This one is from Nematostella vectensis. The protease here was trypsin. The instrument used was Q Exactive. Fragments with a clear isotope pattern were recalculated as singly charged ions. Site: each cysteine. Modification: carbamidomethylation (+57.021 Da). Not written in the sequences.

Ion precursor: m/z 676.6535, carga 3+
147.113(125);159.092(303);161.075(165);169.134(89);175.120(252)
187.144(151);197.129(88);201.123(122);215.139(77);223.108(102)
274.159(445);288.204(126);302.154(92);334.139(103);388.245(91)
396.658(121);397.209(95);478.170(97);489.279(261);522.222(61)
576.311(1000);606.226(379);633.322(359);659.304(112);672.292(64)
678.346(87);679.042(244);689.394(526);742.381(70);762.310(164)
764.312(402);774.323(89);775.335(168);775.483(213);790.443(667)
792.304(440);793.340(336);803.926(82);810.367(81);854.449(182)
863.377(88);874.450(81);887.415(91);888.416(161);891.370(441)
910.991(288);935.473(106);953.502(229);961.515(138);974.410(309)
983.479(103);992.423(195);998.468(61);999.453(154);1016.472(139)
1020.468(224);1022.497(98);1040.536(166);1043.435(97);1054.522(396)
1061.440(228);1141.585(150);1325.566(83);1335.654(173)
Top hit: NNDNKQWLQLDFDSYK, probability 0.90
Mods: none; Calculated monoisotopic mass: 2026.9385 Da; Bond coverage: 5 of 15; Protein's organism: Nematostella vectensis; Precursor neutral mass: 2026.939 Da; Order not fixed by the main ion series: N1-Q9, F12-D13, S14-Y15
Ion assignments:
147.113 → y(1)
159.092 → W immonium
397.209 → y(3)
659.304 → y(5)
774.323 → y(6)
887.415 → y(7)